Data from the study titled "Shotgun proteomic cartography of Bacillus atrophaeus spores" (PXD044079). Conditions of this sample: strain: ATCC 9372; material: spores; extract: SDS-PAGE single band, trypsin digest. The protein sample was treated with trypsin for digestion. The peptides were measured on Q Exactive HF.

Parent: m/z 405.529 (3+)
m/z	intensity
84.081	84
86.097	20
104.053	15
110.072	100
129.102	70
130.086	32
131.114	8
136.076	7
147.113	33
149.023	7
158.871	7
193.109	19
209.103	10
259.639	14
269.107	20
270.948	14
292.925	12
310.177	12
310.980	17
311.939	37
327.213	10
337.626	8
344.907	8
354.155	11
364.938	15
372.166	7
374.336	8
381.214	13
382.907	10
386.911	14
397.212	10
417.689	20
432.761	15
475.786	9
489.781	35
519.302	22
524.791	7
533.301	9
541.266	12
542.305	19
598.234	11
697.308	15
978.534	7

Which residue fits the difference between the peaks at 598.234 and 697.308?
The spacing of 99.074 matches valine (V), whose residue mass is 99.068.

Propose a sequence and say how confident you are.
  HMQGSGVHAYK (0.99)

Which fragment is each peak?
{"110.072": "imm. H", "84.081": "imm. K-NH3", "129.102": "y1-H2O", "147.113": "y1", "130.086": "y1-NH3", "269.107": "b2", "417.689": "b8²⁺", "104.053": "imm. M", "697.308": "b7", "259.639": "y4²⁺", "381.214": "y3", "310.177": "y2", "598.234": "b6", "136.076": "imm. Y", "372.166": "HAY internal"}

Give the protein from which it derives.
Catalase (BATR1942_17275, A0ABM5M2Q5), residues 224 to 234.